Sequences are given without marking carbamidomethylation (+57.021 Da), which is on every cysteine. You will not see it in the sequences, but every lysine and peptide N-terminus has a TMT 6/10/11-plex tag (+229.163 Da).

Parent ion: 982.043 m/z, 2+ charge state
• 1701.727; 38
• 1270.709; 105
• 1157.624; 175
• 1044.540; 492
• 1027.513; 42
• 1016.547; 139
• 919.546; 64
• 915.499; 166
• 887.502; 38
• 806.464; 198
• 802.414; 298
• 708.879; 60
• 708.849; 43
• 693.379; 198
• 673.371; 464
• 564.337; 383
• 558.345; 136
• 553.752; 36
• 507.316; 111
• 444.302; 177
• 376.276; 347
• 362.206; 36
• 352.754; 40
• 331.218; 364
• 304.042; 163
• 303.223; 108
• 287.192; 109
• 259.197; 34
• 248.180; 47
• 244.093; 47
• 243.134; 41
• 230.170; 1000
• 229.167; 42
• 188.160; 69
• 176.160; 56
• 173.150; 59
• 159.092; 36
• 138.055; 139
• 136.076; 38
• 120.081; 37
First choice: TLNDELEIIEGMK
Estimated probability: 99%
Modifications: only the fixed ones
Chemical formula: C80[13C]8H149N17[15N]2O28S
Species: Mus musculus
Observed mass: 1962.071 Da
Order taken from the database: none
Peak assignments: {"230.170": "intact tag", "1044.540": "b7", "673.371": "b4", "564.337": "y3", "331.218": "b1", "376.276": "y1", "802.414": "b5", "693.379": "y4", "806.464": "y5", "444.302": "b2", "1157.624": "b8", "915.499": "b6", "1016.547": "a7", "558.345": "b3", "507.316": "y2", "303.223": "a1", "1270.709": "b9", "919.546": "y6", "1027.513": "b7-NH3", "243.134": "int EL", "887.502": "a6"}

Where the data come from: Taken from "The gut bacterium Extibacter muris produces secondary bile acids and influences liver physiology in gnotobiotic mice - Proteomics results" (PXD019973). The specimen is from Mus musculus. The sample: material: liver. Proteolysis was carried out with trypsin. Data were collected on Q Exactive HF.